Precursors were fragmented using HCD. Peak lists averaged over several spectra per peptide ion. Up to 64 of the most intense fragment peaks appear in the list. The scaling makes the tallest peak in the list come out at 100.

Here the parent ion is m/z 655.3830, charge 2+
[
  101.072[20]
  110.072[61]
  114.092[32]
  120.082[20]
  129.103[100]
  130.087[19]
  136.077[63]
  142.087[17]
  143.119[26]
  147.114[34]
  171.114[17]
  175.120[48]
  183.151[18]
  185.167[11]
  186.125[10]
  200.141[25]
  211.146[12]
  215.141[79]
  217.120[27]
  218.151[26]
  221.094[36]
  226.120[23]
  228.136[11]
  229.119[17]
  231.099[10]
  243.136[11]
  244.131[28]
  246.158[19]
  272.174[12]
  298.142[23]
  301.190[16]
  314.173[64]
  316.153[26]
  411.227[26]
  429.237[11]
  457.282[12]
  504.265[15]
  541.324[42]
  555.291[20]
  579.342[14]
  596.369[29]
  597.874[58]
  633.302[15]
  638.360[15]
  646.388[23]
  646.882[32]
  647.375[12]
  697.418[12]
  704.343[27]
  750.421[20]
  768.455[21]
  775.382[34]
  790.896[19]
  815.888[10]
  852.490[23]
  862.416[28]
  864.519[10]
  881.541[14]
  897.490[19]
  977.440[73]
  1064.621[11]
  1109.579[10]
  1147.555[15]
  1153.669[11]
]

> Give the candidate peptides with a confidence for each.
DLSIIATPPARR (confidence 99%)

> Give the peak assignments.
175.120 = y1, 229.119 = b2, 298.142 = b3-H2O, 316.153 = b3, 411.227 = b4-H2O, 429.237 = b4, 579.342 = y5-NH3, 596.369 = y5, 597.874 = y11^2, 646.388 = p-H2O^2, 646.882 = p-NH3^2, 647.375 = p-NH3^2 iso1, 697.418 = y6, 768.455 = y7, 864.519 = y8-NH3, 881.541 = y8, 1064.621 = y10-NH3